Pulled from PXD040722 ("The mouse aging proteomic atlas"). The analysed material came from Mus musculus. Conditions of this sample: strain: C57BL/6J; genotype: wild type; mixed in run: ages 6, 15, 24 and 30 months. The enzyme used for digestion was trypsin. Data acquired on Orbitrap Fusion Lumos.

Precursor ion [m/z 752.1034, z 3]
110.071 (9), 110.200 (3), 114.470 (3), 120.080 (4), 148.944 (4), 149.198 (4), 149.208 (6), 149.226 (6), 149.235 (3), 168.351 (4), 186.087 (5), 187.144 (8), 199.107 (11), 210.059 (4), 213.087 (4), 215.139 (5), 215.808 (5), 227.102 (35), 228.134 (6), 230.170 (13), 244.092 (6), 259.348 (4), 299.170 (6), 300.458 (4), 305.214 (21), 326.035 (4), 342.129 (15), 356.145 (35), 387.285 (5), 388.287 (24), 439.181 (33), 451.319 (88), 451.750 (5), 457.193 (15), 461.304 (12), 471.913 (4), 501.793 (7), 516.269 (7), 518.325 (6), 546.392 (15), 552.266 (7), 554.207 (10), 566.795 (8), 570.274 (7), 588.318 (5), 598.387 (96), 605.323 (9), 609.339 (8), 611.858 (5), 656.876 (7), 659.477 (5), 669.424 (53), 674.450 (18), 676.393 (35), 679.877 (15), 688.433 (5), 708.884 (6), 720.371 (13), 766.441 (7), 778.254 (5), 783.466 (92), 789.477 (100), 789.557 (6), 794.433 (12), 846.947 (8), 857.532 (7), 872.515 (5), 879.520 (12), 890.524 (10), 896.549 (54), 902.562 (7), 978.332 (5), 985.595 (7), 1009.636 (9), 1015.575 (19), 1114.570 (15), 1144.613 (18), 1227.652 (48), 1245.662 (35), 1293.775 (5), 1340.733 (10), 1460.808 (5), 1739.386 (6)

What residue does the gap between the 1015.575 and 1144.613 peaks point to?
Observed 129.038, residue mass 129.043, matched to glutamate (E).

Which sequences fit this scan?
#1 LK[+304.2071]GADPEETILNAFK[+304.2071] (confident, 99%)

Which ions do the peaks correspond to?
789.477  b5
598.387  y2
783.466  y4
451.319  y1
896.549  y5
669.424  y3
1227.652  b9-H2O
356.145  int. PEE
1245.662  b9
676.393  int. K[+304.2071]GAD
227.102  int. PE
305.214  tag ion
1015.575  b7
1144.613  b8
674.450  b4
679.877  b10^2+
546.392  b2
342.129  int. DPE
457.193  int. PEET
879.520  y5-NH3
199.107  int. PE-CO
1340.733  b10-H2O
1009.636  y6
187.144  int. TI-CO
766.441  y4-NH3
570.274  int. PEETI
299.170  int. LNA
244.092  int. GAD
228.134  int. LN
215.139  int. TI
611.858  y8-NH3^2+
186.087  int. NA
213.087  int. DP
120.080  Imm-F

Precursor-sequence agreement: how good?
A theoretical m/z of 752.1028 puts the error at +0.8 ppm.

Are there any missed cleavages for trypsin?
1 altogether: after K2.

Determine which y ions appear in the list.
y1, y2, y3, y4, y5 and y6.